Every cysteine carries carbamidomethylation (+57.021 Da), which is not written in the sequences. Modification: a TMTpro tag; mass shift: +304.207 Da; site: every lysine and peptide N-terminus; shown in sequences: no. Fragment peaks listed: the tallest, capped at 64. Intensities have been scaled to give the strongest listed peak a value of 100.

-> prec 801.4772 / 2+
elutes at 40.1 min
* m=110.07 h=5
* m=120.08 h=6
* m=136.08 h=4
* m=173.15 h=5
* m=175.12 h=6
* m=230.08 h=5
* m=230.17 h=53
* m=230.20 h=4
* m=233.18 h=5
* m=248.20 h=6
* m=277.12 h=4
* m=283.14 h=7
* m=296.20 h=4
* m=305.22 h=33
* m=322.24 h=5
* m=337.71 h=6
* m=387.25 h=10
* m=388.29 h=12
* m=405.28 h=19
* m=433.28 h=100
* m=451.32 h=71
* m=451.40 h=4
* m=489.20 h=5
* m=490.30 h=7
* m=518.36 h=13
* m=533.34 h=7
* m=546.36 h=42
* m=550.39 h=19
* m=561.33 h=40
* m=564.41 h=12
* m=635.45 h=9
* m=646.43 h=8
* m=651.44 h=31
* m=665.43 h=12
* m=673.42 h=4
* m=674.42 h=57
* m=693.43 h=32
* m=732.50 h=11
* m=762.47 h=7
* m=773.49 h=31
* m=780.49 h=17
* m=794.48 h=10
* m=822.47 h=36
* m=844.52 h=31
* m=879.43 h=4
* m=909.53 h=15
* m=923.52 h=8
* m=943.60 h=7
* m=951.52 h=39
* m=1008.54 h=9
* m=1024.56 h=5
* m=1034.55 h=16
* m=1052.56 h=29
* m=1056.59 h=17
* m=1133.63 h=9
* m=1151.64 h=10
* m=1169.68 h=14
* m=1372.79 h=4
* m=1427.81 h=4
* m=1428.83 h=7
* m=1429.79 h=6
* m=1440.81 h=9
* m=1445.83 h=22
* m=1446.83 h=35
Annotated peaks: y1 451.32 | y2 550.39 | y3 651.44 | y4 780.49 | y5 909.53 | y6 1056.59 | y7 1169.68 | b1 433.28 | b2 546.36 | b3 693.43 | b4 822.47 | b5 951.52 | b6 1052.56 | b7 1151.64 | y4-H2O 762.47 | b6-H2O 1034.55 | b7-H2O 1133.63 | a1 405.28 | a2 518.36 | a3 665.43 | a4 794.48 | a5 923.52 | a6 1024.56 | internal FE 277.12 | immonium F 120.08 | whole tag 305.22
Possible peptides:
1. QLFEETVK [firm, 99%]
Elemental formula: C61[13C]14H122N12[15N]4O21 | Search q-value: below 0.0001 | Protein match: Golgin subfamily A member 7B (GOLGA7B, Q9D428) | Residues: 50-57 | Neutral mass: 1600.940 Da | Stretches of unproven order: none

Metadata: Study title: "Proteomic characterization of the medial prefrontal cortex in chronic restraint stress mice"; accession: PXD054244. The biological source of the sample is Mus musculus. Sample details: material: medial prefrontal cortex. For digestion, trypsin was used. Run on Orbitrap Fusion Lumos.